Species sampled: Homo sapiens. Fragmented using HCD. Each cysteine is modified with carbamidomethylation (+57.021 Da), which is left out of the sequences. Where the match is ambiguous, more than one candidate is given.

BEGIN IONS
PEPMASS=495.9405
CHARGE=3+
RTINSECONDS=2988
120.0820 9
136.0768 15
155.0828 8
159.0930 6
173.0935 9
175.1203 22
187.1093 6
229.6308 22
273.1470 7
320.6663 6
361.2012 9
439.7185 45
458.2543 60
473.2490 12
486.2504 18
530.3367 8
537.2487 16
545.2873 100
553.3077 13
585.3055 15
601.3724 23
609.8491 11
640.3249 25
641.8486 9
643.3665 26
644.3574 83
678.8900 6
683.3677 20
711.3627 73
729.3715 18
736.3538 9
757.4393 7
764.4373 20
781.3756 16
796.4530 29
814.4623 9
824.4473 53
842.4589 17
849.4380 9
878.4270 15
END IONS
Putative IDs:
- EAFRPGAIVSPWR [almost certain]
Bonds covered: 8 of 12; Taxon: Homo sapiens; Order not shown by the fragments: F3-A7
Matched peaks:
immonium F 120.0820
int(PG) 155.0828
immonium W 159.0930
a2 173.0935
y1 175.1203
int(VS) 187.1093
y3^2+ 229.6308
y4^2+ 273.1470
b6-H2O^2+ 320.6663
y2 361.2012
y3 458.2543
b4-H2O 486.2504
y4 545.2873
b6-H2O 640.3249
y11^2+ 643.3665
y5 644.3574
y12^2+ 678.8900
b7-H2O 711.3627
b7 729.3715
y6 757.4393
a8 814.4623
b8-H2O 824.4473
b8 842.4589